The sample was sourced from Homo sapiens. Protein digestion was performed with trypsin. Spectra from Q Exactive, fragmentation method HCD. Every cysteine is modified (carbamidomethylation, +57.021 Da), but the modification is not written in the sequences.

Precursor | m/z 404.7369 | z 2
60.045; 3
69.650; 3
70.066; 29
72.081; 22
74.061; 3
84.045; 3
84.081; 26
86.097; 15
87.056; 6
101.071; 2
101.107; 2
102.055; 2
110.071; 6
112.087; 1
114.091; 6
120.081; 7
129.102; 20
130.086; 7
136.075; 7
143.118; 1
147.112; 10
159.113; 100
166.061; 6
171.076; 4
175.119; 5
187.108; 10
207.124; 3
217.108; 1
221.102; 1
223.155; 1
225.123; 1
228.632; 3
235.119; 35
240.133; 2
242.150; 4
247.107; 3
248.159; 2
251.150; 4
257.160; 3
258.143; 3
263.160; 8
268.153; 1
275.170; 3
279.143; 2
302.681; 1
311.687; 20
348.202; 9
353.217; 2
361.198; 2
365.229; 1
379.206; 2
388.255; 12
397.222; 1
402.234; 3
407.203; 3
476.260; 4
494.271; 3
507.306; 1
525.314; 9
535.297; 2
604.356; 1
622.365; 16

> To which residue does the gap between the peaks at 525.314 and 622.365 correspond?
The distance between the peaks is 97.051, which fits the residue mass of proline (P), 97.053.

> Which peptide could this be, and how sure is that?
SVPHLQK (99%)

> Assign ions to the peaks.
60.05 (a1), 70.07 (Imm-P), 72.08 (Imm-V), 84.05 (Imm-Q-NH3), 84.08 (Imm-K-NH3), 86.10 (Imm-L/I), 101.07 (Imm-Q), 101.11 (Imm-K), 110.07 (Imm-H), 129.10 (y1-H2O), 130.09 (y1-NH3), 147.11 (y1), 159.11 (a2), 187.11 (b2), 207.12 (internal PH-CO), 223.16 (internal HL-CO), 235.12 (internal PH), 242.15 (internal LQ), 251.15 (internal HL), 257.16 (y2-H2O), 258.14 (y2-NH3), 263.16 (y4^2+), 275.17 (y2), 311.69 (y5^2+), 348.20 (internal PHL), 379.21 (internal HLQ), 388.26 (y3), 476.26 (internal PHLQ), 507.31 (y4-H2O), 525.31 (y4), 622.37 (y5)